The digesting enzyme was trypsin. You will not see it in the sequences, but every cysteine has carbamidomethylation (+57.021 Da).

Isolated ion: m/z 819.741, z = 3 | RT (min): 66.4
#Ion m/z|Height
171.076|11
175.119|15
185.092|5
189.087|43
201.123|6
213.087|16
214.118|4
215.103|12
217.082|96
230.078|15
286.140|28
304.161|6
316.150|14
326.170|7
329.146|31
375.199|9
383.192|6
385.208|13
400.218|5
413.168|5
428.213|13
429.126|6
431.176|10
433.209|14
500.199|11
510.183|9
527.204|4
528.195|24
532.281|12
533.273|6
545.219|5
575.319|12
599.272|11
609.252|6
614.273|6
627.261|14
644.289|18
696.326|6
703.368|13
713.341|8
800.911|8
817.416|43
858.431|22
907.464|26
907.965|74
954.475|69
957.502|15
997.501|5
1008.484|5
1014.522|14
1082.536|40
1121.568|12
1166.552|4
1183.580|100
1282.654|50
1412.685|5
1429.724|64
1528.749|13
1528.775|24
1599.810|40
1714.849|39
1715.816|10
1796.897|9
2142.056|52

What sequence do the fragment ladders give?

The 3+ precursor at m/z 819.741 corresponds to a neutral mass of 2456.201 Da.

y series, C-terminal end first, starting from the mass of water plus a proton (19.018):
y1 175.119: +156.101 = R
y2 304.161: +129.042 = E
y3 375.199: +71.038 = A
y5 575.319: +200.120 = perhaps L/I + S, or T + V (order unknown)
y6 703.368: +128.049 = Q
y7 817.416: +114.048 = N
y8 954.475: +137.059 = H
y9 1082.536: +128.061 = Q
y10 1183.580: +101.044 = T
y11 1282.654: +99.074 = V
y12 1429.724: +147.070 = F
y13 1528.775: +99.051 = V
y14 1599.810: +71.035 = A
y15 1714.849: +115.039 = D
y ion 2142.056: +427.207 = residues not identified by this step
The last y ion falls 315.15 short of MH+, which corresponds to residues not identified by this step

b-ion ladder, read starting at the N-terminus, from a single proton (1.007):
b2 217.082: +216.075 = perhaps D + T, or E + S (order unknown)
b3 316.150: +99.068 = V
b4 431.176: +115.026 = D
b5 545.219: +114.043 = N
b6 644.289: +99.070 = V

Between the cleavages of b 644.289 and y 1714.849, by the precursor mass: 99.08 = V

Partial sequence: <216.075>VDNVVDAVFVTQHNQ<200.120>AER.

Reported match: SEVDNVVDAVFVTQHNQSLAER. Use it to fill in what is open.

216.075 = SE (calculated 216.075)
200.120 = SL (calculated 200.116)
Total: 2456.193 Da calculated, 2456.201 Da from the precursor.

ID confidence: 99%
Peak annotations:
mz,ion
175.12,y(1)
189.09,a(2)
201.12,internal VT
214.12,internal NV
215.10,internal VD
217.08,b(2)
230.08,internal DN
286.14,internal VDA
304.16,y(2)
316.15,b(3)
329.15,internal VDN
375.20,y(3)
385.21,internal VVDA
400.22,internal QSLA
413.17,b(4)-H2O
428.21,internal VDNV
431.18,b(4)
433.21,internal DAVF
527.20,b(5)-H2O
528.20,b(5)-NH3
545.22,b(5)
575.32,y(5)
627.26,b(6)-NH3
644.29,b(6)
703.37,y(6)
817.42,y(7)
907.46,y(16)^2
954.48,y(8)
1082.54,y(9)
1166.55,y(10)-NH3
1183.58,y(10)
1282.65,y(11)
1412.69,y(12)-NH3
1429.72,y(12)
1528.78,y(13)
1599.81,y(14)
1714.85,y(15)
1796.90,y(16)-NH3
2142.06,y(19)